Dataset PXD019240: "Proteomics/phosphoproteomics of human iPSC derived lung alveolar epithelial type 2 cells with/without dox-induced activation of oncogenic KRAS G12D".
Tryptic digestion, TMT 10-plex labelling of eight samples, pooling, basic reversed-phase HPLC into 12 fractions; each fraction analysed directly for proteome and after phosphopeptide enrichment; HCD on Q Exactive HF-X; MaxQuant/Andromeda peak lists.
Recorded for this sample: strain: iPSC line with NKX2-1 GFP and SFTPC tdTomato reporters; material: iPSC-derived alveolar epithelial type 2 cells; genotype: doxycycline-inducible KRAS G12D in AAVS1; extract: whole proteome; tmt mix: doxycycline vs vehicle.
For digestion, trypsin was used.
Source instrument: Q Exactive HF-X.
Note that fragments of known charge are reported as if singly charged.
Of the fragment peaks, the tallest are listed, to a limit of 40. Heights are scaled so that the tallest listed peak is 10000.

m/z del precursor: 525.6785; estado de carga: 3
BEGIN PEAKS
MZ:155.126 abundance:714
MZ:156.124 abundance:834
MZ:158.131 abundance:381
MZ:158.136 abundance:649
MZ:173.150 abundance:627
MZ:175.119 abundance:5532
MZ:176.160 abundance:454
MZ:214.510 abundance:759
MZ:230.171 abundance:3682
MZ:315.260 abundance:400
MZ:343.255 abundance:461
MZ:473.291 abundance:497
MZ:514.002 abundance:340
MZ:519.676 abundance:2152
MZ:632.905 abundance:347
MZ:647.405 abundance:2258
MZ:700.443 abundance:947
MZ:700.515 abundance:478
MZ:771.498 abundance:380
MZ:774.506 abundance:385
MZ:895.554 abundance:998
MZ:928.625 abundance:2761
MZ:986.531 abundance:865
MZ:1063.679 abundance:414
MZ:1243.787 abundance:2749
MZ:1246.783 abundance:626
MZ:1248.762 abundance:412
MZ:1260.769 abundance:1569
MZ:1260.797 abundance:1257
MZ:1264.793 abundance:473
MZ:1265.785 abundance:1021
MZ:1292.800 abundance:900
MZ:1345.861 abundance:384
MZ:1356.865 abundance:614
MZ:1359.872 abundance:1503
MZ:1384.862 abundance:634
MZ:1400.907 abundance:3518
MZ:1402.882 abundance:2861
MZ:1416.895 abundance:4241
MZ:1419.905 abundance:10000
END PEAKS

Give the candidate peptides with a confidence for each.
[+229.1629]-LK[+229.1629]LDK[+229.1629]DR
Confidence: 0.90

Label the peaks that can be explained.
175.119 is y1, 647.405 is y3, 343.255 is b1, 700.515 is b2, 928.625 is b4, 1400.907 is b6, 315.260 is a1, 519.676 is parent-H2O^3+, 230.171 is whole tag

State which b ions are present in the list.
b1, b2, b4 and b6.